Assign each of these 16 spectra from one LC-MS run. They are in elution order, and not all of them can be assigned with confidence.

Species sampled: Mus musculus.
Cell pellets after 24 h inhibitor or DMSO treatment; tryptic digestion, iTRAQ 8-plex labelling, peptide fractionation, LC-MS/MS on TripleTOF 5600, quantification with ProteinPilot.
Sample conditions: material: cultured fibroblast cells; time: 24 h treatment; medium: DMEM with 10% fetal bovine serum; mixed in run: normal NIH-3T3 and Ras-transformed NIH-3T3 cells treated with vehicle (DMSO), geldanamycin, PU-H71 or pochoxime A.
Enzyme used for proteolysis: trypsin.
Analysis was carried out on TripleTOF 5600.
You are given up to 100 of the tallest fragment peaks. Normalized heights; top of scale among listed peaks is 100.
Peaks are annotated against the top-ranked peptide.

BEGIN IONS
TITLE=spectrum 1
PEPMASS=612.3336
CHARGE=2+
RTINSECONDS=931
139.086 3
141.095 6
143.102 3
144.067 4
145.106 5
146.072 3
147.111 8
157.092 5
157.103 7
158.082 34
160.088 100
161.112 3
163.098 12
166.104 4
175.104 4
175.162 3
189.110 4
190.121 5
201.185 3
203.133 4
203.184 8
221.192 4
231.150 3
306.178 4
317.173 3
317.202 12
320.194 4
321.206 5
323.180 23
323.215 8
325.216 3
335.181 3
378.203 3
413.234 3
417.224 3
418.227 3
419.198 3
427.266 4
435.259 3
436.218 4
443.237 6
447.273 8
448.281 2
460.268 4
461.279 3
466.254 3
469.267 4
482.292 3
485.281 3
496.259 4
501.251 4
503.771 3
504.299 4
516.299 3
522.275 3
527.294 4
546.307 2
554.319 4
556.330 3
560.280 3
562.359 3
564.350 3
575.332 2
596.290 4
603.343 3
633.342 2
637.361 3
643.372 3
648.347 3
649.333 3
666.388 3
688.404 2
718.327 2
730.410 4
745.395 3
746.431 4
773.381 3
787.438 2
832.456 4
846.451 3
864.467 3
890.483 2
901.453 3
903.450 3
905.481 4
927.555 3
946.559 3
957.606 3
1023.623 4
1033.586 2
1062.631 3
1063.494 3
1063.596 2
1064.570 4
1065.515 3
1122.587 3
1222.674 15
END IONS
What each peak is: -
ID: unknown
Measured neutral mass: 1222.653 Da

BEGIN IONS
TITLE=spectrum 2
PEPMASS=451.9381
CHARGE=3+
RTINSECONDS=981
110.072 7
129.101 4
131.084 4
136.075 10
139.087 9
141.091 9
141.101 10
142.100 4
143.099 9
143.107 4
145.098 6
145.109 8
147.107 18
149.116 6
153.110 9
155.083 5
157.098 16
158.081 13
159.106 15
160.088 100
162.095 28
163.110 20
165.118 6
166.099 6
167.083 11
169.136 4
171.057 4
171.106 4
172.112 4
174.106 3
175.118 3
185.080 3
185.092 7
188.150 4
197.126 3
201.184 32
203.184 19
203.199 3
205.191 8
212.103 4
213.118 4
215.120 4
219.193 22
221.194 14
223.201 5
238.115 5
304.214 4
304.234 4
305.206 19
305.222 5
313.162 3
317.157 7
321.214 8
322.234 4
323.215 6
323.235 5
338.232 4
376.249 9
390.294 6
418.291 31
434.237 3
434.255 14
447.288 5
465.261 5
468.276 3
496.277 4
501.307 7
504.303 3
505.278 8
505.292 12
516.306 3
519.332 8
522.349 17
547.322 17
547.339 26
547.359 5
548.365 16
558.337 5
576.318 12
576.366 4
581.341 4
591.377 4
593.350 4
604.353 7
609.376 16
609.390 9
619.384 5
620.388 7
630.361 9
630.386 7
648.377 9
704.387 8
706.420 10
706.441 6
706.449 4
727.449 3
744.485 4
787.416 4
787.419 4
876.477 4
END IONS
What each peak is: 390.294 [a1], 418.291 [b1], 519.332 [a2], 522.349 [y2], 547.339 [b2], 591.377 [y3-18], 609.390 [y3], 620.388 [a3], 630.386 [b3-18], 648.377 [b3], 706.441 [y4]
ID: (+304.21)-LETPSAK(+304.21)
Match probability: 50%
Next best: something else (confidence 50%)
Measured neutral mass: 1352.792 Da

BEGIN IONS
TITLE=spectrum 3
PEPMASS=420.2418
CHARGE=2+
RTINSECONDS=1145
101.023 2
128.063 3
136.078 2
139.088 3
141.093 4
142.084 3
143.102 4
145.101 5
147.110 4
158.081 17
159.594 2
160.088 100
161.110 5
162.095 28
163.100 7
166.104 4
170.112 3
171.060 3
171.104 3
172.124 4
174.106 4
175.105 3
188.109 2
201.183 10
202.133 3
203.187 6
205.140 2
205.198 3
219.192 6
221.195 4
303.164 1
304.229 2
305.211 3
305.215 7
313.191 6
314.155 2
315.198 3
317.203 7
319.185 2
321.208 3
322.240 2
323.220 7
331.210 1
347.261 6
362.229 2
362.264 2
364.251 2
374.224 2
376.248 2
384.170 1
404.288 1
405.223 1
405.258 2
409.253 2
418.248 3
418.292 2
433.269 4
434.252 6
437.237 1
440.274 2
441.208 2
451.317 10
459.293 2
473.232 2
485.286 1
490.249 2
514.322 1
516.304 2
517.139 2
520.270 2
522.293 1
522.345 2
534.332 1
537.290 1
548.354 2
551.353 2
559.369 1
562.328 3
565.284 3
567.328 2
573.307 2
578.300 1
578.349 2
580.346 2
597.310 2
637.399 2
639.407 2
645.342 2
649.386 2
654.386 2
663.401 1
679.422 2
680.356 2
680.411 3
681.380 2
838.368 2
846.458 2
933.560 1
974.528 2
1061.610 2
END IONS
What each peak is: -
ID: none found
Measured neutral mass: 838.469 Da

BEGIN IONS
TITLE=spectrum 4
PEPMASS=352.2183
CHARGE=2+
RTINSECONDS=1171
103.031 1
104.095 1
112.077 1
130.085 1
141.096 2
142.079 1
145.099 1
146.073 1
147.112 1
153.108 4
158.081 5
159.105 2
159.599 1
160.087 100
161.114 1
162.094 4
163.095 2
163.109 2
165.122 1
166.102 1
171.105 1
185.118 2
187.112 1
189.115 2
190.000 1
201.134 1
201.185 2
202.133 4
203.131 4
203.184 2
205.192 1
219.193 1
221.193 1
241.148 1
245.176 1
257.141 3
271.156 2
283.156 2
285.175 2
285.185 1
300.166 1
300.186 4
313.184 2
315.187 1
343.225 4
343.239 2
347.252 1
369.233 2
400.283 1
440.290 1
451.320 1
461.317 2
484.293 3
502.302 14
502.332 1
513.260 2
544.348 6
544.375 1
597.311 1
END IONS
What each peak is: -
ID: none found
Measured neutral mass: 702.422 Da

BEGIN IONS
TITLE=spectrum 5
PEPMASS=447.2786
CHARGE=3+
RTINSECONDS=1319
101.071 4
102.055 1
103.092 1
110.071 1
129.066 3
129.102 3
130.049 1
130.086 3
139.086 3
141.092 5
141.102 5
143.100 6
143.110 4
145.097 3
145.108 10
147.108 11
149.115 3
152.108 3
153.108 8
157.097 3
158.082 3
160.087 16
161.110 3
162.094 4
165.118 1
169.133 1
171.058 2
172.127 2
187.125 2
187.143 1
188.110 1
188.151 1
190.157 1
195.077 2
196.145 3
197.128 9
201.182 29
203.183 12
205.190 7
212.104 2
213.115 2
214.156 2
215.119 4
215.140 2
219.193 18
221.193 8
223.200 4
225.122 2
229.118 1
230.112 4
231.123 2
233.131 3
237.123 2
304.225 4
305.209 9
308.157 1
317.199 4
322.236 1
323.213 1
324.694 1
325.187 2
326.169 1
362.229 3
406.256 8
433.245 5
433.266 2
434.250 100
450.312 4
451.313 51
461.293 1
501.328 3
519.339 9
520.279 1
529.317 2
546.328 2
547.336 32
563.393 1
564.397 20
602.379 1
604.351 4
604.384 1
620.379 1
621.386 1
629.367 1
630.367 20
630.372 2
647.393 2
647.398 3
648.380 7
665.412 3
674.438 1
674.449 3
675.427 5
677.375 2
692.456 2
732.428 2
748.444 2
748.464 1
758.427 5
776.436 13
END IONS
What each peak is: 102.055 [imm(E)], 305.209 [cleaved tag], 406.256 [a1], 434.250 [b1], 451.313 [y1], 564.397 [y2], 620.379 [a3], 630.372 [b3-18], 648.380 [b3], 675.427 [y4-17], 692.456 [y4], 748.444 [a5], 758.427 [b5-18], 776.436 [b5]
ID: (+304.21)-ETLAGLK(+304.21)
Match probability: 30%
Next best: something else (confidence 70%)
Measured neutral mass: 1338.814 Da

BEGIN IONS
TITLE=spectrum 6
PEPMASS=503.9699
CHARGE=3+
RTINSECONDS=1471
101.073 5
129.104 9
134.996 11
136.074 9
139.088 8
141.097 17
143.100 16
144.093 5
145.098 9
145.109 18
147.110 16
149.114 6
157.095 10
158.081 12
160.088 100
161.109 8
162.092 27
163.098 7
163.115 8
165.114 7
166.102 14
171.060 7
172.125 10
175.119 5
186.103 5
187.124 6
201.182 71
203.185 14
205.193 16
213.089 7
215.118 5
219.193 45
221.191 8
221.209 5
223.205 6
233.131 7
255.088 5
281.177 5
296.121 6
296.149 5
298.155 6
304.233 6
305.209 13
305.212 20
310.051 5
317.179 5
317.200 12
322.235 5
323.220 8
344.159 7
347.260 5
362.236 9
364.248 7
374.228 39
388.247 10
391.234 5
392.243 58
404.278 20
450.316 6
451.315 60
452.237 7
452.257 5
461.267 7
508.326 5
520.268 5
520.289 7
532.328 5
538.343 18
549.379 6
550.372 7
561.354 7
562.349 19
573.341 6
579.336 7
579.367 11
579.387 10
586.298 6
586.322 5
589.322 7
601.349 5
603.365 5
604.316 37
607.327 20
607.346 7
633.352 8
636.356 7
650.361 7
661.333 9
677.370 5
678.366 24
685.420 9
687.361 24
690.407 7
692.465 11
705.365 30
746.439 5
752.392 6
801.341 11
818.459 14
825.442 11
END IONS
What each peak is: 305.209 [cleaved tag], 364.248 [a1], 392.243 [b1], 451.315 [y1], 562.349 [y2-17], 579.367 [y2], 586.322 [b3-18], 604.316 [b3], 677.370 [a4], 687.361 [b4-18], 692.465 [y3], 705.365 [b4], 818.459 [b5]
ID: (+304.21)-SPDTILQK(+304.21)
Match probability: 85%
Next best: something else (confidence 15%)
Error: -9.6 ppm
Explained intensity: 23%
Measured neutral mass: 1508.888 Da

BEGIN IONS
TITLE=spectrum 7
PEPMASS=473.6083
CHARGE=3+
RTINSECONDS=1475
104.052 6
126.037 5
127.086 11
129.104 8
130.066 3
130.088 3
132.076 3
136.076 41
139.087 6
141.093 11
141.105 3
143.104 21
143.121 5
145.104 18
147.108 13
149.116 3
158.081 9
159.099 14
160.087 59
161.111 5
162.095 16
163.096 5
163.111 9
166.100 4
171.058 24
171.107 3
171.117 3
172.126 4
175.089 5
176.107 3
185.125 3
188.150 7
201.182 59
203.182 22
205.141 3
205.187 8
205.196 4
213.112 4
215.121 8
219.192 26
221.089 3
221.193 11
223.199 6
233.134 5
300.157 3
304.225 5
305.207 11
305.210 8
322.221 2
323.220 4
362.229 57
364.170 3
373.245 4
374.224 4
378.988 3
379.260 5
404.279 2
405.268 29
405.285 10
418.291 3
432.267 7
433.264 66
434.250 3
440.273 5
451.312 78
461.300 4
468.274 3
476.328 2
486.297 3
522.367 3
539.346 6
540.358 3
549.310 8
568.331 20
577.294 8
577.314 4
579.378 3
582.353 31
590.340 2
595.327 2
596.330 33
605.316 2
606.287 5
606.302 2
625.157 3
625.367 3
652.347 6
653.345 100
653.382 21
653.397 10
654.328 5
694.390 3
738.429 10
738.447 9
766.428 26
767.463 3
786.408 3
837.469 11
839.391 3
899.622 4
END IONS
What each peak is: 104.052 [imm(M)], 136.076 [imm(Y)], 185.125 [int LA], 221.089 [int YG], 305.207 [cleaved tag], 362.229 [b1], 405.268 [a2], 433.264 [b2], 451.312 [y1], 568.331 [a3], 582.353 [y2], 596.330 [b3], 653.345 [b4], 653.397 [y3], 766.428 [b5], 837.469 [b6]
ID: (+304.21)-GAYGLAMK(+304.21)
Match probability: 90%
Error: -12.8 ppm
Explained intensity: 45%
Measured neutral mass: 1417.803 Da

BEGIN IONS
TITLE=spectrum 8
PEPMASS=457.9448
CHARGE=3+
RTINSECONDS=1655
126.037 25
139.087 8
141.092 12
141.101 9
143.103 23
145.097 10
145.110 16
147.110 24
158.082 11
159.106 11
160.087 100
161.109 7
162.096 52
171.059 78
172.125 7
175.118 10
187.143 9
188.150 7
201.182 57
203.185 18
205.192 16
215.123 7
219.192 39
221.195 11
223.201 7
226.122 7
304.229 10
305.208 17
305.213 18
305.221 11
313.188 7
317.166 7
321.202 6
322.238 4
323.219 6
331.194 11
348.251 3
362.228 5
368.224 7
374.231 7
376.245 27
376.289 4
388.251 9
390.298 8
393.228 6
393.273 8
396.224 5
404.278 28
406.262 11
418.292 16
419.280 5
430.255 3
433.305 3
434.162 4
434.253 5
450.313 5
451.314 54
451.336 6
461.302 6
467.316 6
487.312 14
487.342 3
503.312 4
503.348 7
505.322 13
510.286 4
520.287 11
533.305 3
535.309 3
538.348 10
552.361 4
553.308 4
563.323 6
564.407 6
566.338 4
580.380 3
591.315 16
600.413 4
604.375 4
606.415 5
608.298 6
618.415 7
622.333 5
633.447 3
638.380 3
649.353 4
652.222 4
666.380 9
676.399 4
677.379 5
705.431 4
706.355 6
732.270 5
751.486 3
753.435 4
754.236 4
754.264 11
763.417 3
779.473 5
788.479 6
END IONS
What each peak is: 305.208 [cleaved tag], 376.289 [a1], 404.278 [b1], 433.305 [y1-18], 434.253 [y5(2+)], 451.314 [y1], 487.312 [b2-18], 505.322 [b2], 566.338 [y2], 618.415 [b3], 705.431 [b4], 788.479 [b5-18]
ID: (+304.21)-VTLSTDK(+304.21)
Match probability: 75%
Next best: something else (confidence 25%)
Measured neutral mass: 1370.813 Da

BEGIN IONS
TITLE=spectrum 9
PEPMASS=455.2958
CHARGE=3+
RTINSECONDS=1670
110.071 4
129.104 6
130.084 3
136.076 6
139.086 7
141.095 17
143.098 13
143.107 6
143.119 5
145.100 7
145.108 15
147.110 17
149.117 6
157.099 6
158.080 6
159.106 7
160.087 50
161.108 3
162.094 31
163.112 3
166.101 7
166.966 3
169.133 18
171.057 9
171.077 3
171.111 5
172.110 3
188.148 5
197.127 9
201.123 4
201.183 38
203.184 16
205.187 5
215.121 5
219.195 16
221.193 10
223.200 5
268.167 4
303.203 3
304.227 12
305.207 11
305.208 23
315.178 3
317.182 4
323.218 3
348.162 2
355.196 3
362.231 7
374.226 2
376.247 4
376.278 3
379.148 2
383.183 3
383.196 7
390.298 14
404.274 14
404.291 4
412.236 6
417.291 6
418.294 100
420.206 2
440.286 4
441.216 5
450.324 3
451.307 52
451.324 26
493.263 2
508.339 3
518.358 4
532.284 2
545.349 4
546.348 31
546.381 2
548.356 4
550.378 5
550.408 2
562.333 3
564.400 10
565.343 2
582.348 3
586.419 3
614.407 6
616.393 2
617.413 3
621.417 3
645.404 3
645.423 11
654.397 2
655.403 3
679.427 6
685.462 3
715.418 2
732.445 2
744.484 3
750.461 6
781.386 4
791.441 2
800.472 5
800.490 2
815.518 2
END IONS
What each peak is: 268.167 [int PVA], 390.298 [a1], 418.294 [b1], 451.324 [y1], 564.400 [y2], 586.419 [a3], 614.407 [b3], 679.427 [y3], 685.462 [b4], 732.445 [y4-18], 750.461 [y4], 800.490 [b5]
ID: (+304.21)-IPVADIK(+304.21)
Match probability: 35%
Next best: (+304.21)-LPVADIK(+304.21) (confidence 20%); something else (confidence 45%)
I/L variants: identical fragment masses.
Measured neutral mass: 1362.866 Da

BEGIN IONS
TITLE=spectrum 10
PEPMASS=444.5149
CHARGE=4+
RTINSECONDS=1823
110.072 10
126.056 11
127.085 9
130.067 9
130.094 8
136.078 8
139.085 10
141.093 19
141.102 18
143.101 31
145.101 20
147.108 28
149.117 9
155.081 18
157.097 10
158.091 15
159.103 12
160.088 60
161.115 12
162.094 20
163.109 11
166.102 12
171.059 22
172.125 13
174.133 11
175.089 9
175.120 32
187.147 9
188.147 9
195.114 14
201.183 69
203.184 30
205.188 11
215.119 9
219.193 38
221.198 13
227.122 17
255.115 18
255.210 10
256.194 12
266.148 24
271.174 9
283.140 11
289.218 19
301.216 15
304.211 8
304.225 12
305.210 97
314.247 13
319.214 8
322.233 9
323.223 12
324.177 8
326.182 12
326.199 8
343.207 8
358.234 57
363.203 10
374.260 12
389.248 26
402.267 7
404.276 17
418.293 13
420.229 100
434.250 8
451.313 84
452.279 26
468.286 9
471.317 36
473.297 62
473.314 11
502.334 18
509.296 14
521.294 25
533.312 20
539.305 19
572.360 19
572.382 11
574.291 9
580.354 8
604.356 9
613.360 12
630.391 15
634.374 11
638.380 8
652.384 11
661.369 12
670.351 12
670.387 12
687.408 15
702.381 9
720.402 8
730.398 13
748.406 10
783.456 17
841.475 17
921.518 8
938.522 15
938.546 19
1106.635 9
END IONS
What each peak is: -
ID: none found
Measured neutral mass: 1774.030 Da

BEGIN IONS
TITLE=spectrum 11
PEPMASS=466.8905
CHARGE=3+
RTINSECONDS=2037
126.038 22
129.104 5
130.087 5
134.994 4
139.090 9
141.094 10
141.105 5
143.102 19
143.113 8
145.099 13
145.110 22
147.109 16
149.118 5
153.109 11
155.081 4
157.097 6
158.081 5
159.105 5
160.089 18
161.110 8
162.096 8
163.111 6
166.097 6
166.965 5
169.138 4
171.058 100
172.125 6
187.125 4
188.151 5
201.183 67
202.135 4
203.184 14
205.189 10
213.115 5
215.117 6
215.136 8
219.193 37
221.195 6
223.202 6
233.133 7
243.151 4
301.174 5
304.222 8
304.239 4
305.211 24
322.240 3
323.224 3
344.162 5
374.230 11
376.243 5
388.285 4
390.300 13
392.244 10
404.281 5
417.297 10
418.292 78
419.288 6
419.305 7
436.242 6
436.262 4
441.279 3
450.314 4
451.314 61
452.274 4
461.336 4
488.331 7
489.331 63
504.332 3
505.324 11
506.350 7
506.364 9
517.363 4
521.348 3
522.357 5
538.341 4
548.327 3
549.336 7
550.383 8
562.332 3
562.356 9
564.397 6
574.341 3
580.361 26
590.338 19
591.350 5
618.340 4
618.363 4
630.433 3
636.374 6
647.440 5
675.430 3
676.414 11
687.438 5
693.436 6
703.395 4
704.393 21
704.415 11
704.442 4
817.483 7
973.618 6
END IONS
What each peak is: -
ID: no peptide assigned
Measured neutral mass: 1397.650 Da

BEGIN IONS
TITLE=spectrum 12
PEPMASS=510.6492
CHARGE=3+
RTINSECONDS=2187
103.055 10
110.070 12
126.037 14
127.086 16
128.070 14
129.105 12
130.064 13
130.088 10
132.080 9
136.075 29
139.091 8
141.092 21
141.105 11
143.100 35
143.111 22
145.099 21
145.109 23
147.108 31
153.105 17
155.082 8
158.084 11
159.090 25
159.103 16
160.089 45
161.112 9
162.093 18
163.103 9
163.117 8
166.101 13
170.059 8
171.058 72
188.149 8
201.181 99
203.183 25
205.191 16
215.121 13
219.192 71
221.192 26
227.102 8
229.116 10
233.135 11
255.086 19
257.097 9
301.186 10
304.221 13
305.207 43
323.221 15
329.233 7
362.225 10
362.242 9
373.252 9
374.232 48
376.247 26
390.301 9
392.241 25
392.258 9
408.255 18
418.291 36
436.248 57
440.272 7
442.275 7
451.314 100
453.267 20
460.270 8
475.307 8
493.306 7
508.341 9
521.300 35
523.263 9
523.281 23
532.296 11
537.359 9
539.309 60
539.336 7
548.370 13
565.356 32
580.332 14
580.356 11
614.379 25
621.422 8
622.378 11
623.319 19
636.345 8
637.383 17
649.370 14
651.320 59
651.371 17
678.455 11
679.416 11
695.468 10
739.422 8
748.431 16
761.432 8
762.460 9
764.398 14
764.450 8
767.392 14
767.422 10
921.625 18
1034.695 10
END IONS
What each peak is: -
ID: no peptide assigned
Measured neutral mass: 1528.926 Da

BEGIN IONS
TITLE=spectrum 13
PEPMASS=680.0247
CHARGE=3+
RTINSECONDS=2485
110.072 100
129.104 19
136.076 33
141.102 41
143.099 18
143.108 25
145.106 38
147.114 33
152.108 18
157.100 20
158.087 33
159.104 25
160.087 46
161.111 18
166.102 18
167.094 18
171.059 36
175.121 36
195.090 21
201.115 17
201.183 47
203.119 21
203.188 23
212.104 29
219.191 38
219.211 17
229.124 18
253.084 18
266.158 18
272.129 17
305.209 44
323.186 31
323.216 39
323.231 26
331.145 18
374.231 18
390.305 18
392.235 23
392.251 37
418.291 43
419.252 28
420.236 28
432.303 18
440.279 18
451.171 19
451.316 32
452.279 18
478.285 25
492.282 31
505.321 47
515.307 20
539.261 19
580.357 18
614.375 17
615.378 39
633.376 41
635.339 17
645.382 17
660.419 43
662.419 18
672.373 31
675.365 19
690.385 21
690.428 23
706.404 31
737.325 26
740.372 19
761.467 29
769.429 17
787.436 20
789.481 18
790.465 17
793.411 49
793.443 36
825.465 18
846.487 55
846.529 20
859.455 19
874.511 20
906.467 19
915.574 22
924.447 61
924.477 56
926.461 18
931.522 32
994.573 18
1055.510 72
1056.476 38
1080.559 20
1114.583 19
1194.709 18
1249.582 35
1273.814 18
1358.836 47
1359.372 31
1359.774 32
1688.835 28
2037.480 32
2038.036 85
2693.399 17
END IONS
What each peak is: 110.072 [imm(H)], 175.121 [y1], 392.251 [b1], 451.171 [int MMST], 492.282 [b7(2+)], 505.321 [b2], 615.378 [b3-18], 633.376 [b3], 706.404 [y6], 789.481 [b5], 793.411 [y7], 846.487 [b6], 906.467 [y8-18], 924.477 [y8], 1055.510 [y9], 1114.583 [b8], 1249.582 [y11]
ID: (+304.21)-SIQGVGHMMSTMVLSR
Match probability: 85%
Next best: something else (confidence 15%)
Error: +2.3 ppm
Explained intensity: 24%
Measured neutral mass: 2037.052 Da

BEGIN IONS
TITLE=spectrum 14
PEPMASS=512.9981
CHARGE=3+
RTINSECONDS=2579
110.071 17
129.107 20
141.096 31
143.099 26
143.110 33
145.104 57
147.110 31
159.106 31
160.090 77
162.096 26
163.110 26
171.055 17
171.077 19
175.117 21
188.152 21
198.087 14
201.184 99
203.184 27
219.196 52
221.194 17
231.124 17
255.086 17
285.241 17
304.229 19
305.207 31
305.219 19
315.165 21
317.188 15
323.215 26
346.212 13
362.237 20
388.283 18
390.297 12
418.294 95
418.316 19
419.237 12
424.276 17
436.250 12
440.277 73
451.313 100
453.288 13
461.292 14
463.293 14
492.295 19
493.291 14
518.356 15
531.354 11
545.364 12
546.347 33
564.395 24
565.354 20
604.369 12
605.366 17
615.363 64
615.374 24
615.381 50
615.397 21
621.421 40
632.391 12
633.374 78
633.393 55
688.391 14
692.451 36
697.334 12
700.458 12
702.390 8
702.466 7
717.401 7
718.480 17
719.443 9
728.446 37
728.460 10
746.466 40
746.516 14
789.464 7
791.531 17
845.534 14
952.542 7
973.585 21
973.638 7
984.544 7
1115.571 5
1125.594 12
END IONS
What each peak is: 390.297 [a1], 418.294 [b1], 451.313 [y1], 518.356 [a2], 546.347 [b2], 564.395 [y2], 615.374 [b3-18], 621.421 [y3], 633.393 [b3], 692.451 [y4], 728.460 [b4-18], 746.466 [b4], 791.531 [y5], 845.534 [b5], 973.585 [b7], 973.638 [y7-18]
ID: (+304.21)-LQSIVAGLK(+304.21)
Match probability: 99%
Error: -8.8 ppm
Explained intensity: 26%
Measured neutral mass: 1535.972 Da

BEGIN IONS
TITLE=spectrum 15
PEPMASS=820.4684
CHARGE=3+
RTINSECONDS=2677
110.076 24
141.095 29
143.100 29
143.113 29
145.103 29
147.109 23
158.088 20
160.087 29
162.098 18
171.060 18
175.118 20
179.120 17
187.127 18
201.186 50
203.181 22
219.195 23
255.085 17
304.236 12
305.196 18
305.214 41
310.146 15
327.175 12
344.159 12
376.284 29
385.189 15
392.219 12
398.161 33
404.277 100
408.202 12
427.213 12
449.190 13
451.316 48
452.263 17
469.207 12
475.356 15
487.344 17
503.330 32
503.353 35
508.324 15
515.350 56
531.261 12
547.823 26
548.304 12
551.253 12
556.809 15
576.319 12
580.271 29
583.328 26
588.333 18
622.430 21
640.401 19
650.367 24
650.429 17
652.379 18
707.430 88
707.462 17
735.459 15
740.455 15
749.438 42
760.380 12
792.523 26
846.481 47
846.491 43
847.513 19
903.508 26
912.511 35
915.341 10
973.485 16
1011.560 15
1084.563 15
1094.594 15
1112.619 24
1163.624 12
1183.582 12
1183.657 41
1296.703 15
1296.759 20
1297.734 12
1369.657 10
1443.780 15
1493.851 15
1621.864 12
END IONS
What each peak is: 398.161 [int PQGD], 451.316 [y1], 452.263 [y7(2+)], 487.344 [a2], 515.350 [b2], 652.379 [y4], 740.455 [b4], 749.438 [y5], 846.491 [y6], 903.508 [y7], 912.511 [b6], 1011.560 [b7], 1094.594 [b8-18], 1112.619 [b8], 1183.657 [b9], 1296.759 [b10], 1443.780 [b11]
ID: (+304.21)-PLPQGDVTALFLGPPGSGK(+304.21)
Match probability: 99%
Error: -8.6 ppm
Explained intensity: 25%
Measured neutral mass: 2458.383 Da

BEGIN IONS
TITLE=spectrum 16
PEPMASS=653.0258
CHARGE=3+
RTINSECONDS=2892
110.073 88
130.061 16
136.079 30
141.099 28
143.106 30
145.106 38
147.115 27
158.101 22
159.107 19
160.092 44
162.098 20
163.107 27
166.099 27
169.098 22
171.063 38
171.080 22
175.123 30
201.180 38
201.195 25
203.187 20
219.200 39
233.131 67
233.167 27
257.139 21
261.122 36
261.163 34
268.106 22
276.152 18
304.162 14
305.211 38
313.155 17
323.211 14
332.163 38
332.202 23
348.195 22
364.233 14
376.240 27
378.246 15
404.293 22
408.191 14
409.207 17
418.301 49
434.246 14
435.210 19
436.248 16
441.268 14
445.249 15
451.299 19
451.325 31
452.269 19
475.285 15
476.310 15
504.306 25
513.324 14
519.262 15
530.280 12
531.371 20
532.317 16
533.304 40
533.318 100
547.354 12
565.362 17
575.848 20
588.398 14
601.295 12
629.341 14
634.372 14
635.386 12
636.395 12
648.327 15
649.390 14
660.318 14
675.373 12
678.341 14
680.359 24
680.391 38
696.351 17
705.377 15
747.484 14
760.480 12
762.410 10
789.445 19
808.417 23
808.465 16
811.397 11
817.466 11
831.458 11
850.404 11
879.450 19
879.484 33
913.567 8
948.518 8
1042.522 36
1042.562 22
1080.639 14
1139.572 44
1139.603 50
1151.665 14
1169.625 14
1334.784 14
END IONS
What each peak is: -
ID: not identified
Measured neutral mass: 1956.056 Da